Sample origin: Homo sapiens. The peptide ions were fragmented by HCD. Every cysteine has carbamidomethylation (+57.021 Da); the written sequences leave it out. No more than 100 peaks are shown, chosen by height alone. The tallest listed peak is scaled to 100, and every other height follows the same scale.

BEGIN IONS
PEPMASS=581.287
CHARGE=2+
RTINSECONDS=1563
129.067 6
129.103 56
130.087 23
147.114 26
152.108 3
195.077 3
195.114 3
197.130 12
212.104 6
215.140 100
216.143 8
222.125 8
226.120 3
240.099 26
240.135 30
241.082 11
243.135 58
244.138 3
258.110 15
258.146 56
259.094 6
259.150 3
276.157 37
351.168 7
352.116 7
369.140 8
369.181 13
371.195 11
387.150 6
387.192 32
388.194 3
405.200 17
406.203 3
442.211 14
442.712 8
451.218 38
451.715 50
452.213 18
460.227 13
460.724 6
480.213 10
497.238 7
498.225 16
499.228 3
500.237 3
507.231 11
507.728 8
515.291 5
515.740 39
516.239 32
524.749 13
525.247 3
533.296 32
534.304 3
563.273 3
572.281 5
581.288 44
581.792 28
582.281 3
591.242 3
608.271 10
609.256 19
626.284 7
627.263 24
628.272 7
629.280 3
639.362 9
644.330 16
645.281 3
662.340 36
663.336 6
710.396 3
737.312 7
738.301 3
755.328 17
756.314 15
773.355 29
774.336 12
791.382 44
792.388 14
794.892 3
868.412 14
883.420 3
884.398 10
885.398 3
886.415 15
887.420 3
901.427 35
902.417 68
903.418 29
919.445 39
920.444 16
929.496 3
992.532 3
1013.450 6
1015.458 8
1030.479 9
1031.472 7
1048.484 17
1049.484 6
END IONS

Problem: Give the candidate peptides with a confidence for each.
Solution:
1. LEQEEKEEK (high, 99%)

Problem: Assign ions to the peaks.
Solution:
| m/z | ion |
|---|---|
| 129.103 | y1-18 |
| 130.087 | y1-17 |
| 147.114 | y1 |
| 215.140 | a2 |
| 216.143 | a2 isotope |
| 240.099 | internal EQ-18 |
| 241.082 | internal EE-18 |
| 243.135 | b2 |
| 244.138 | b2 isotope |
| 258.110 | internal EQ |
| 258.146 | y2-18 |
| 259.094 | internal EE |
| 259.150 | y2-18 isotope |
| 276.157 | y2 |
| 371.195 | b3 |
| 387.192 | y3-18 |
| 388.194 | y3-18 isotope |
| 405.200 | y3 |
| 406.203 | y3 isotope |
| 451.218 | y7-18^2 |
| 451.715 | y7-17^2 |
| 452.213 | y7-17^2 isotope |
| 460.227 | y7^2 |
| 460.724 | y7^2 isotope |
| 500.237 | b4 |
| 515.291 | y4-18 |
| 515.740 | y8-18^2 |
| 516.239 | y8-18^2 isotope |
| 524.749 | y8^2 |
| 525.247 | y8^2 isotope |
| 533.296 | y4 |
| 534.304 | y4 isotope |
| 572.281 | prec-18^2 |
| 581.288 | prec^2 |
| 581.792 | prec^2 isotope |
| 644.330 | y5-18 |
| 662.340 | y5 |
| 791.382 | y6 |
| 792.388 | y6 isotope |
| 868.412 | b7-18 |
| 886.415 | b7 |
| 887.420 | b7 isotope |
| 901.427 | y7-18 |
| 902.417 | y7-17 |
| 903.418 | y7-17 isotope |
| 919.445 | y7 |
| 920.444 | y7 isotope |
| 1015.458 | b8 |
| 1030.479 | y8-18 |
| 1048.484 | y8 |
| 1049.484 | y8 isotope |

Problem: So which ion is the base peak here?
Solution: Peak m/z 215.140 -> a2: the first 2 residues (LE), charge 1+, minus CO.

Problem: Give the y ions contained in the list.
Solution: y1, y2, y3, y4, y5, y6, y7 and y8.